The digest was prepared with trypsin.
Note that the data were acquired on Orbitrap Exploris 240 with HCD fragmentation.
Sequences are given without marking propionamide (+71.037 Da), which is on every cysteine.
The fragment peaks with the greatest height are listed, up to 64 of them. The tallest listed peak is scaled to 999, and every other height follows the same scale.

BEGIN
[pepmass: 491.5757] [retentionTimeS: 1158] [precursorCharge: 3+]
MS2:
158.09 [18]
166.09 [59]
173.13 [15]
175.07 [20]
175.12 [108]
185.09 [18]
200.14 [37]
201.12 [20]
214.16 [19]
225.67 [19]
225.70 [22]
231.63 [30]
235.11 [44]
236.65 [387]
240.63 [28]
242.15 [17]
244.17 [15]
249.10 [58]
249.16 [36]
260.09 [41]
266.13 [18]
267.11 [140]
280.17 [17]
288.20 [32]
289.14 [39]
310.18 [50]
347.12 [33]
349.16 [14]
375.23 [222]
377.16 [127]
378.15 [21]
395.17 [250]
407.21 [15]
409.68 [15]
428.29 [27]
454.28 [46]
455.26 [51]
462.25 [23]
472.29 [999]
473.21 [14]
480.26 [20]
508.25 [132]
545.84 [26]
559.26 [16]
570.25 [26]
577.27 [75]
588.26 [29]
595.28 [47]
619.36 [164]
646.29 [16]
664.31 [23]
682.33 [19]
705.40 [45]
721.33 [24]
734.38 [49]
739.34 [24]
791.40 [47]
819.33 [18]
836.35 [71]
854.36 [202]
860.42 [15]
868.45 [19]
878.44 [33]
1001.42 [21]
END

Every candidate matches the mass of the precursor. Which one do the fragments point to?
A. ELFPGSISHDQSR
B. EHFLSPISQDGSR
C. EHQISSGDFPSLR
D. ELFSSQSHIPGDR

Answer C: EHQISSGDFPSLR.

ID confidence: 99%
Fragment ions:
472.29	y(4)
236.65	y(4)^2
395.17	b(3)
375.23	y(3)
854.36	b(8)
619.36	y(5)
267.11	b(2)
508.25	b(4)
377.16	b(3)-H2O
175.12	y(1)
577.27	b(5)-H2O
836.35	b(8)-H2O
249.10	b(2)-H2O
455.26	y(4)-NH3
310.18	y(5)^2
734.38	y(6)
791.40	y(7)
595.28	b(5)
454.28	y(4)-H2O
260.09	int SGD
289.14	b(5)-H2O^2
878.44	y(8)
347.12	int SSGD
288.20	y(2)
721.33	b(7)-H2O
739.34	b(7)
664.31	b(6)-H2O
1001.42	b(9)
480.26	a(4)
175.07	int SS
201.12	int IS
214.16	int QI-CO
185.09	int PS
266.13	int HQ
158.09	y(1)-NH3
242.15	int QI
173.13	int IS-CO
860.42	y(8)-H2O